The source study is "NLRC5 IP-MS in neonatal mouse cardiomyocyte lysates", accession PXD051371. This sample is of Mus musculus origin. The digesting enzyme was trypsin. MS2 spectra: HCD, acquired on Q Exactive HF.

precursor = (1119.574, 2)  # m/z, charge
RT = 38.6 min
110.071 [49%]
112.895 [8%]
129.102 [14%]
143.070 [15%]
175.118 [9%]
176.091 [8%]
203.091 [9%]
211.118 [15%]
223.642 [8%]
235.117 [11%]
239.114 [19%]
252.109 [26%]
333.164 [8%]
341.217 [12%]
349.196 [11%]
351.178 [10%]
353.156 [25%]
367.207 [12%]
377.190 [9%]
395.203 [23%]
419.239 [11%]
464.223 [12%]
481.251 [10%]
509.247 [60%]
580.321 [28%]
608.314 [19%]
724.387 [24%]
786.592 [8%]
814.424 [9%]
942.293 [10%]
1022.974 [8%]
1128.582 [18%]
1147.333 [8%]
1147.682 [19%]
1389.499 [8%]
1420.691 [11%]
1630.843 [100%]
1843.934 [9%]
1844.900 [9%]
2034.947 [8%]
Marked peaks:
y1	175.118
y3	419.239
y6	724.387
y10	1128.582
y12	1420.691
y14	1630.843
y16	1843.934
b4	395.203
b5	509.247
b6	608.314
b4-H2O	377.190
a2	129.102
a4	367.207
a5	481.251
a6	580.321
int(TH-CO)	211.118
int(PH)	235.117
int(TH)	239.114
int(HN)	252.109
int(HNV)	351.178
int(THN)	353.156
immonium H	110.071
Proposed peptide: GVTHNVPIYEGYALPHAIMR
Confidence in the match: good, 90%
Theoretical neutral mass: 2237.1415 Da
Matched intensity: 74%
Bonds covered: 8 of 19
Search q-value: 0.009
Observed mass: 2237.133 Da
Specificity: one end was not made by the enzyme
Stretches of unproven order: G1-H4, P7-I8, Y9-E10, G11-L14, P15-A17, I18-M19